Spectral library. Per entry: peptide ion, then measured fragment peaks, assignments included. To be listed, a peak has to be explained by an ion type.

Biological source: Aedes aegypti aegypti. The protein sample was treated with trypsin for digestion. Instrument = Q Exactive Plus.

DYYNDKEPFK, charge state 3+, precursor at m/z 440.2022
Mz 102.056 i 3 ann immonium E
Mz 120.081 i 11 ann immonium F
Mz 129.102 i 19 ann y1-H2O
Mz 130.086 i 12 ann y1-NH3
Mz 136.076 i 100 ann immonium Y
Mz 147.113 i 19 ann y1
Mz 196.120 i 2 ann y3²⁺
Mz 217.133 i 5 ann internal-PF-CO
Mz 244.128 i 2 ann internal-DK
Mz 245.129 i 5 ann internal-PF
Mz 250.118 i 1 ann internal-YN-CO
Mz 251.102 i 78 ann a2
Mz 261.087 i 5 ann b2-H2O
Mz 276.170 i 2 ann y2-H2O
Mz 278.113 i 4 ann internal-YN
Mz 279.097 i 3 ann b2
Mz 294.181 i 7 ann y2
Mz 374.169 i 1 ann internal-EPF
Mz 382.202 i 3 ann y6²⁺
Mz 391.233 i 27 ann y3
Mz 393.140 i 3 ann internal-YND
Mz 430.712 i 5 ann y7-NH3²⁺
Mz 487.215 i 5 ann internal-NDKE
Mz 502.264 i 8 ann y4-H2O
Mz 512.241 i 4 ann y8-NH3²⁺
Mz 520.275 i 4 ann y4
Mz 520.756 i 19 ann y8²⁺
Mz 648.370 i 7 ann y5
Mz 763.398 i 15 ann y6
Mz 860.415 i 3 ann y7-NH3
Mz 877.439 i 11 ann y7
Conf.: 0.99